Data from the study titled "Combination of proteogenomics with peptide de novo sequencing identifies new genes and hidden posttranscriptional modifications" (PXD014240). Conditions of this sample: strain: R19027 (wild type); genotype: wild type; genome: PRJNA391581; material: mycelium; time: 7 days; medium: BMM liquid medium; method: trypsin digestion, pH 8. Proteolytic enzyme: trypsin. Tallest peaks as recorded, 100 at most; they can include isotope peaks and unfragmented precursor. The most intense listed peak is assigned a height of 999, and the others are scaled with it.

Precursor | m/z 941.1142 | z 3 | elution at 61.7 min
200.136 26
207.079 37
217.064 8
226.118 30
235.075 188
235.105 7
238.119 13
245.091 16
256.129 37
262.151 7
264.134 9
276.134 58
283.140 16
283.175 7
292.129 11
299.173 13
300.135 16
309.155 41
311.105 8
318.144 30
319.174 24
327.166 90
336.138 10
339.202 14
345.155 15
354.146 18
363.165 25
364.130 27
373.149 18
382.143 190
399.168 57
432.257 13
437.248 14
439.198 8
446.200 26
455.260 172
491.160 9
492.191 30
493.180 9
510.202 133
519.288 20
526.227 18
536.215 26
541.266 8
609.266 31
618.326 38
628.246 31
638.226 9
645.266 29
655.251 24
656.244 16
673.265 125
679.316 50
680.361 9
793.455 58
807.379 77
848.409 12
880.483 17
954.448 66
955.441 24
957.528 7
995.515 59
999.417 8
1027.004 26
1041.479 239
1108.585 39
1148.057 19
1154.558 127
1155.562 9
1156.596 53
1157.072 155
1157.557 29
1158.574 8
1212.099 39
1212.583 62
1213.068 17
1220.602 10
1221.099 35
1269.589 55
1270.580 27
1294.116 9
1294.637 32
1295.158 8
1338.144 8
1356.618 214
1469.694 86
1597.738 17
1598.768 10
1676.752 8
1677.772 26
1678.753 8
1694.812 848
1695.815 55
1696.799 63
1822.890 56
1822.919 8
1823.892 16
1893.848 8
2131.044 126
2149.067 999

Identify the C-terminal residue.
R, arginine.

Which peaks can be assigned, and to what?
262.151 y2
319.174 y3
432.257 y4
519.288 y5
679.316 y6
807.379 y7
954.448 y8
1041.479 y9
1154.558 y10
1269.589 y11
1356.618 y12
1469.694 y13
1694.812 y15
1822.890 y16
2149.067 y20
1220.602 y22 2+
235.075 b2
382.143 b3
510.202 b4
673.265 b5
999.417 b9
1677.772 y15-NH3
2131.044 y20-H2O
1148.057 y21-NH3 2+
1212.099 y22-NH3 2+
217.064 b2-H2O
318.144 b3-CH4SO
364.130 b3-H2O
446.200 b4-CH4SO
492.191 b4-H2O
493.180 b4-NH3
609.266 b5-CH4SO
655.251 b5-H2O
656.244 b5-NH3
207.079 a2
354.146 a3
645.266 a5
226.118 int. PQ
238.119 int. PGT-H2O
256.129 int. PGT
264.134 int. QY-CO
276.134 int. FQ
292.129 int. QY
327.166 int. PGTA
339.202 int. PQI
345.155 int. SFQ-H2O
363.165 int. SFQ
439.198 int. FQY
455.260 int. PGTAK
526.227 int. SFQY
541.266 int. PQISD
1155.562 y10 iso1
1695.815 y15 iso1
1823.892 y16 iso1

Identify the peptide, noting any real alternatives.
M[Oxidation]SFQYPGTAKPQISDISFQC[Carbamidomethyl]SLGSR - 99%

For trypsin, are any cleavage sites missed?
No.

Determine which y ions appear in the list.
y2, y3, y4, y5, y6, y7, y8, y9, y10, y11, y12, y13, y15, y16, y20 and y22.

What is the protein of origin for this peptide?
Elongation factor 3 (SMACR_03040, A0A8S8ZNZ7), residues 684 to 708.

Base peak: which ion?
m/z 2149.067 is due to y20, that is, the last 20 residues (PGTAKPQISDISFQCSLGSR), charge 1+.